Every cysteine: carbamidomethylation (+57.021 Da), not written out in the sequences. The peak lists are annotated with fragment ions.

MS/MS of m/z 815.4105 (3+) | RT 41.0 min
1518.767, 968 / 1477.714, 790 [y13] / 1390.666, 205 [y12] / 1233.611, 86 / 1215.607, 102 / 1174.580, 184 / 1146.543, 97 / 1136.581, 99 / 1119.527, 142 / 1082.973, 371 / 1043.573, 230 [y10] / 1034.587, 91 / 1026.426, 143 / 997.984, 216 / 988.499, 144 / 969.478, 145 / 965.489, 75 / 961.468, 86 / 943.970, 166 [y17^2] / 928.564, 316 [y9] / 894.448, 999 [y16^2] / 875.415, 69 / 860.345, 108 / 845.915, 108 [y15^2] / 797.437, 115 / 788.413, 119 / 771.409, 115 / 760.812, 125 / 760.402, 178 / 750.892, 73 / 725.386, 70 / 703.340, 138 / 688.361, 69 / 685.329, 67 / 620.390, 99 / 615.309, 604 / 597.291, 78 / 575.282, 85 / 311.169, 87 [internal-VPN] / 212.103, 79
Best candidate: ETVVEVPNVSW(diox)EDIGGLEGVKR
Posterior probability: 0.40
Lower-ranked matches: none close
Measured neutral mass: 2443.210 Da

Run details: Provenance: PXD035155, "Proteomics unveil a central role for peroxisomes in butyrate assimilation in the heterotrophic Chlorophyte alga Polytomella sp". Species of origin: Polytomella sp. SAG 198.80. Experimental condition: strain: SAG 198.80; material: cells; medium: HBP medium with butyrate (1 gC/L); time: exponential growth phase. Protein digestion was performed with trypsin. MS used: Q Exactive HF.